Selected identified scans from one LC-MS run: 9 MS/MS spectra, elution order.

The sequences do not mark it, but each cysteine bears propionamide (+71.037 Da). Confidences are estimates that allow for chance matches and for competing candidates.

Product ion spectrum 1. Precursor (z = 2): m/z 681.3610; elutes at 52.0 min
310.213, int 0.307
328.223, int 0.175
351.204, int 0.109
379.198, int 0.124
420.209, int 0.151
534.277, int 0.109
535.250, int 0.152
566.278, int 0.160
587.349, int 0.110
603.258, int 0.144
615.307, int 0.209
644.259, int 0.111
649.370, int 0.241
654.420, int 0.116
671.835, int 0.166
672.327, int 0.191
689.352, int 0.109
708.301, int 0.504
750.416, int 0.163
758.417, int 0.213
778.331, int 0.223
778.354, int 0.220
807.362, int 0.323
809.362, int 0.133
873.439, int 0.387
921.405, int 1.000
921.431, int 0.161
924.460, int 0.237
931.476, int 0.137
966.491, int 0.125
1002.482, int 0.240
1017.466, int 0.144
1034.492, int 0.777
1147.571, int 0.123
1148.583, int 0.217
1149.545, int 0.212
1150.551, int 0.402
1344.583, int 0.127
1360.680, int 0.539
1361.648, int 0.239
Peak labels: {"420.209": "y(4)", "708.301": "y(6) +CN", "807.362": "y(7) +V", "921.405": "y(8) +N", "1034.492": "y(9) +L", "1147.571": "y(10) +I", "328.223": "b(3) +LTI", "654.420": "b(6) +LNV", "1017.466": "y(9)-17", "310.213": "b(3)-18"}
Sequence: LTILNVCNTGDK
ID confidence: confident

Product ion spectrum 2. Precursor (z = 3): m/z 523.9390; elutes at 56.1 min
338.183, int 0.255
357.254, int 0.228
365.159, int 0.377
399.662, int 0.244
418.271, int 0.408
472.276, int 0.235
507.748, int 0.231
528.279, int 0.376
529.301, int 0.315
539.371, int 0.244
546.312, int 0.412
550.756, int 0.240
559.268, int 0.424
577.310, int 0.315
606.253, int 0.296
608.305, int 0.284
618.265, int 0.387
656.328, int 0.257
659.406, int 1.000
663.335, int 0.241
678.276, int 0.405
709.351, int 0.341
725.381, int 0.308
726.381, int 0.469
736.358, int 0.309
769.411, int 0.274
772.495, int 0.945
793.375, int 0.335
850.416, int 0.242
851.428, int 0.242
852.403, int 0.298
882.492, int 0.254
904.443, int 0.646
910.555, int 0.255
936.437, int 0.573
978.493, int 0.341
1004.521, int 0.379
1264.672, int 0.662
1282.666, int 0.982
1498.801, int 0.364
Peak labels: {"418.271": "y(4)", "659.406": "y(6) +LQ", "772.495": "y(7) +L", "577.310": "y(10)^2 +DEH", "1282.666": "y(11) +E", "399.662": "b(6)^2", "529.301": "y(5)-17", "1264.672": "y(11)-18"}
Sequence: CLEDEHLLQAISK
ID confidence: fairly confident

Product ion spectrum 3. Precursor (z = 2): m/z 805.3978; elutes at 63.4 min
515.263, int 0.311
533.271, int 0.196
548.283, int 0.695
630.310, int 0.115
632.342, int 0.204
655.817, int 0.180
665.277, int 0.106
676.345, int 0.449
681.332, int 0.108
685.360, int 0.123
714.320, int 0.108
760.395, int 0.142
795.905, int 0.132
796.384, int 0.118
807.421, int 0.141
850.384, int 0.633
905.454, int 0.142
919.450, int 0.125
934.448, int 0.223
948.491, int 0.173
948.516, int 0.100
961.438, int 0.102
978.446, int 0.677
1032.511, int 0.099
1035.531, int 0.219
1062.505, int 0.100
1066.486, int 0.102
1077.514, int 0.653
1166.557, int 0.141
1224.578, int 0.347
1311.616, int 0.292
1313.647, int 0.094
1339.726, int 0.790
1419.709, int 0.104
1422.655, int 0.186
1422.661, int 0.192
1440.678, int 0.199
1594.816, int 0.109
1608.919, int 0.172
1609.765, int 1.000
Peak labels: {"548.283": "y(4)", "676.345": "y(5) +Q", "850.384": "y(6) +C", "978.446": "y(7) +Q", "1077.514": "y(8) +V", "1224.578": "y(9) +F", "1311.616": "y(10) +S", "533.271": "b(5)", "632.342": "b(6) +V", "760.395": "b(7) +Q", "934.448": "b(8) +C", "1062.505": "b(9) +Q", "1422.655": "y(11)-17", "515.263": "b(5)-18", "796.384": "prec-18^2"}
Sequence: GLQSFVQCQPFER
ID confidence: confident

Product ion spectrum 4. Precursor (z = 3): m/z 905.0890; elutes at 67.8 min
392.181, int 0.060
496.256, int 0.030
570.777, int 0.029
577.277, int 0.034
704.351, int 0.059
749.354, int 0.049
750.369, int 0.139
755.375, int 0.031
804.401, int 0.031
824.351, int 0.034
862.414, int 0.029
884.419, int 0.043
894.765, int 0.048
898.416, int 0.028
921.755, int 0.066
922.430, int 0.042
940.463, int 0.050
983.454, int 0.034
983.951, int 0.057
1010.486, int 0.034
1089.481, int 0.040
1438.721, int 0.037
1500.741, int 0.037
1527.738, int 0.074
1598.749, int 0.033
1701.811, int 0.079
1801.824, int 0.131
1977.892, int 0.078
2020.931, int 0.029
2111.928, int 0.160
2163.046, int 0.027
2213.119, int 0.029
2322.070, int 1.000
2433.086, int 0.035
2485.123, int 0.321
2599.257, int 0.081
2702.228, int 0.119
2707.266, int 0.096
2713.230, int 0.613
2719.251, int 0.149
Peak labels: {"704.351": "y(5)", "1801.824": "y(15)", "2111.928": "y(17) +M(+15.99)Y", "2322.070": "y(19) +PI", "2485.123": "y(20) +Y", "392.181": "b(3) +VEY", "749.354": "b(6) +PIM(+15.99)", "2713.230": "prec"}
Sequence: VEYPIM(+15.99)YSTDPENGHIFNCIQR
ID confidence: fairly confident

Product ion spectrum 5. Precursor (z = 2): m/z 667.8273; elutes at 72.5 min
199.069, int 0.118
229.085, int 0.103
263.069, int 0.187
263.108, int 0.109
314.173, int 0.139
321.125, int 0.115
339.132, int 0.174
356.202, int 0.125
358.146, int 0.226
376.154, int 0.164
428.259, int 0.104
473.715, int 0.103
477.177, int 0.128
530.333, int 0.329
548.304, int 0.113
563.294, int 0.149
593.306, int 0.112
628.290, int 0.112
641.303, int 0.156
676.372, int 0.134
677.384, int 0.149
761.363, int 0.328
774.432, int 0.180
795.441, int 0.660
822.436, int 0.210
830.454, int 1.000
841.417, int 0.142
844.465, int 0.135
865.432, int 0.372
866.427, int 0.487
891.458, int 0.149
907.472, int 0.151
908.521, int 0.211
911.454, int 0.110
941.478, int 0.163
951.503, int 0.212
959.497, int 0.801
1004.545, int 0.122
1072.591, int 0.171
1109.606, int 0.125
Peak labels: {"530.333": "y(4)", "830.454": "y(7) +GGW", "959.497": "y(8) +E", "1072.591": "y(9) +L", "263.069": "b(2) +M(+15.99)D", "376.154": "b(3) +L", "941.478": "y(8)-18", "358.146": "b(3)-18"}
Sequence: M(+15.99)DLEGGWELLR
ID confidence: fairly confident

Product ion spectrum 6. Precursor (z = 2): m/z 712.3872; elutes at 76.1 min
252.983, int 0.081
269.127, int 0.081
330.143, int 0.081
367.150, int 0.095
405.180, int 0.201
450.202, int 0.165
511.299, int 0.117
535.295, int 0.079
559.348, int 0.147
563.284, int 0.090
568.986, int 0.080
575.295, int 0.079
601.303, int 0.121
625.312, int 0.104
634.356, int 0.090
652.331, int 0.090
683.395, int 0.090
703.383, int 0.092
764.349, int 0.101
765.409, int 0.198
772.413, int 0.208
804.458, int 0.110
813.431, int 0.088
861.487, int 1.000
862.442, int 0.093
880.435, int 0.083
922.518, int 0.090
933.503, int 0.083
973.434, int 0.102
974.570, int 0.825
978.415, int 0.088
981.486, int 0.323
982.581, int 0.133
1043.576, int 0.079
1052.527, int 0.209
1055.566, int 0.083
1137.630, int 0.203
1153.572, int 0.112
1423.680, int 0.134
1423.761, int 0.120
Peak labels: {"634.356": "y(5)", "804.458": "y(7) +GI", "861.487": "y(8) +G", "974.570": "y(9) +I", "1137.630": "y(10) +Y", "450.202": "b(5)", "563.284": "b(6) +I", "269.127": "b(4)-18", "772.413": "b(9)-18", "703.383": "prec-18^2", "1423.761": "prec"}
Sequence: SGAAYIGGICSLLK
ID confidence: fairly confident

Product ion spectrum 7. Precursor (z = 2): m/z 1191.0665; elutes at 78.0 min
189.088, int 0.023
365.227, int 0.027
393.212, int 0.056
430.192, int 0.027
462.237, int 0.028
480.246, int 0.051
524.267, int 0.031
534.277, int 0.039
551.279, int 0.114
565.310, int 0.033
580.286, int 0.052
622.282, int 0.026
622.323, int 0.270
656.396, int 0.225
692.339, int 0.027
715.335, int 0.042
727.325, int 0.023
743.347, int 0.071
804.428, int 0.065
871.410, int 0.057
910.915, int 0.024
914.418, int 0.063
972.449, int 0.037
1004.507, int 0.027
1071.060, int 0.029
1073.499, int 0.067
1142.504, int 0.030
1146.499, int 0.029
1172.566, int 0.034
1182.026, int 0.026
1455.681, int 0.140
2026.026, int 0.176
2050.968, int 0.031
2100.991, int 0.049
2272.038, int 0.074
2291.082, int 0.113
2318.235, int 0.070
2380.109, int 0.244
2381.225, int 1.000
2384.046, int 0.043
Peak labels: {"580.286": "y(5)", "743.347": "y(6) +Y", "871.410": "y(7) +Q", "972.449": "y(8) +T", "1073.499": "y(9) +T", "1172.566": "y(10) +V", "1455.681": "y(13) +GPE", "393.212": "b(4)-17", "480.246": "b(5)-17", "551.279": "b(6)-17", "622.323": "b(7)-17"}
Sequence: QPALSAACLGPEVTTQYGGQYR
ID confidence: fairly confident

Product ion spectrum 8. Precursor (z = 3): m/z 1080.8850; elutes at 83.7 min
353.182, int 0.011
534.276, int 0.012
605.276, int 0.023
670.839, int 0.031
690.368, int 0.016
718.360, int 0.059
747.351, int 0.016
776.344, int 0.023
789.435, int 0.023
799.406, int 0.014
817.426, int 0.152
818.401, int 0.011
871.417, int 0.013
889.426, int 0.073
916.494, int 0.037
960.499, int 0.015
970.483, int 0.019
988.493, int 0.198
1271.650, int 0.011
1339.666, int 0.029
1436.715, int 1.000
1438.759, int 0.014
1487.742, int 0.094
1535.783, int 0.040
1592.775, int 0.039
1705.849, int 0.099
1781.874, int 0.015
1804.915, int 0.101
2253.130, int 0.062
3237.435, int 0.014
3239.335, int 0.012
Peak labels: {"1339.666": "y(12)", "1436.715": "y(13) +P", "1535.783": "y(14) +V", "2253.130": "y(20)", "747.351": "b(8)", "889.426": "b(10) +AA", "988.493": "b(11) +V", "1271.650": "b(14) +PSV", "1592.775": "b(16) +CF", "1705.849": "b(17) +L", "1804.915": "b(18) +V", "871.417": "b(10)-18", "970.483": "b(11)-18", "960.499": "a(11)", "534.276": "int VCFL", "605.276": "int PSVCF", "718.360": "int PSVCFL"}
Sequence: VLSSSGSEAAVPSVCFLVPPPNQEAQEAVTR
ID confidence: fairly confident

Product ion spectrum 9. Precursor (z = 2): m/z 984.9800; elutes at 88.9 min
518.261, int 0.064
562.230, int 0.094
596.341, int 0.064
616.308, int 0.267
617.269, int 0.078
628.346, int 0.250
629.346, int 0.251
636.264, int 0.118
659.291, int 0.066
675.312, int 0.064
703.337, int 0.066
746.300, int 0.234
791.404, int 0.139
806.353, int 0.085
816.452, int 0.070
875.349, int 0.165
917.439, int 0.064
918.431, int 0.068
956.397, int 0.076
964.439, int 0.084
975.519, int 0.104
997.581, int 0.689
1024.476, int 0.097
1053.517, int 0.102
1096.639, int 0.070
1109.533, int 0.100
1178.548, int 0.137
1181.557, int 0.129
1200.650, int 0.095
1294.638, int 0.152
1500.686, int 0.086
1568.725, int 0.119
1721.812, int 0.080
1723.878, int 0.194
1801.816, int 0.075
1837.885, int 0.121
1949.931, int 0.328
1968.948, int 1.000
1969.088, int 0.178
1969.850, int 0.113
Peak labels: {"628.346": "y(6)", "791.404": "y(7) +Y", "1181.557": "y(10) +ENF", "1294.638": "y(11) +L", "562.230": "b(5)", "675.312": "b(6) +I", "917.439": "b(8) +LE", "1178.548": "b(10) +NF", "1968.948": "prec"}
Sequence: SSCVNILENFYPLEGGR
ID confidence: fairly confident

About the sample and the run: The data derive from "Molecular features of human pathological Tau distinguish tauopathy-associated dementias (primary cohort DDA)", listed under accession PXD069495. The sample was prepared from Homo sapiens. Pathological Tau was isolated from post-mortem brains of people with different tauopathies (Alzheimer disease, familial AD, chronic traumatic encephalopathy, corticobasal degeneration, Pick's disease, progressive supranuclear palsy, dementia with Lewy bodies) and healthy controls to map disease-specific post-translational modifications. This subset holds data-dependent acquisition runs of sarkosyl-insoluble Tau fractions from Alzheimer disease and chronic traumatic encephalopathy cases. Sample details: material: cerebral cortex; clinical group: chronic traumatic encephalopathy; extract: sarkosyl-insoluble fraction. Proteins were subjected to digestion with trypsin. MS used: timsTOF Pro.